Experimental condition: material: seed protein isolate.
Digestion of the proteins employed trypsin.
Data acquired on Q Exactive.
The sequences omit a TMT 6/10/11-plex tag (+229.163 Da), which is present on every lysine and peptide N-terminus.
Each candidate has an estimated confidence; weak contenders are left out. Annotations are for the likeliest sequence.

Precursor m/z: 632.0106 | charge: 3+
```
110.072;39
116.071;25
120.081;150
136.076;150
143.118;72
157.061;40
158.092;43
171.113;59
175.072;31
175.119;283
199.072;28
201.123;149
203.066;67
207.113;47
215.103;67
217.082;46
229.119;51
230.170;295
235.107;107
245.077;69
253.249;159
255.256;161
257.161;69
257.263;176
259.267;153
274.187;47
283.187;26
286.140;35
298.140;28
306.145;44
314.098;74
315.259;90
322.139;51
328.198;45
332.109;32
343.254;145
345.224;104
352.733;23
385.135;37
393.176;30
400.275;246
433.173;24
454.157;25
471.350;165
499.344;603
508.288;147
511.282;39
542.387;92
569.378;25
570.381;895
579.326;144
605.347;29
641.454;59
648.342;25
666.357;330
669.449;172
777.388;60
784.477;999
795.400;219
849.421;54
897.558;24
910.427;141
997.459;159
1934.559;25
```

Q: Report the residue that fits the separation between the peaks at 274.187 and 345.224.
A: A gap of 71.037 fits alanine (A), residue mass 71.037.

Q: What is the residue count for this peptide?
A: The peptide has 16 residues.

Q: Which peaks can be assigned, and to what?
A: y1 +R at 175.119, y2 +V at 274.187, y3 +A at 345.224, y4 +Y at 508.288, y5 +A at 579.326, y6 +S at 666.357, y7 +E at 795.400, y8 +D at 910.427, y9 +S at 997.459, b1 +I at 343.254, b2 +G at 400.275, b3 +V at 499.344, b4 +A at 570.381, b5 +V at 669.449, b6 +D at 784.477, b7 +L at 897.558, y1-NH3 at 158.092, y2-NH3 at 257.161, y3-NH3 at 328.198, y6-H2O at 648.342, y7-H2O at 777.388, a1 at 315.259, a3 at 471.350, a4 at 542.387, a5 at 641.454, int VA-CO at 143.118, int VA at 171.113, int SD-CO at 175.072, int ES-H2O at 199.072, int LS at 201.123, int SD at 203.066, int AY-CO at 207.113, int VD at 215.103, int ES at 217.082, int DL at 229.119, int AY at 235.107, int DE at 245.077, int AVD at 286.140, int AYA at 306.145, int SDE-H2O at 314.098, int SAY at 322.139, int SDE at 332.109, int SAYA at 393.176, imm. Y at 136.076, intact tag at 230.170

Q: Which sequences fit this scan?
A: {"IGVAVDLSDESAYAVR": "99%"}

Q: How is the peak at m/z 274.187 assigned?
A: It is y2 at m/z 274.187: the last 2 residues (VR), charge 1+.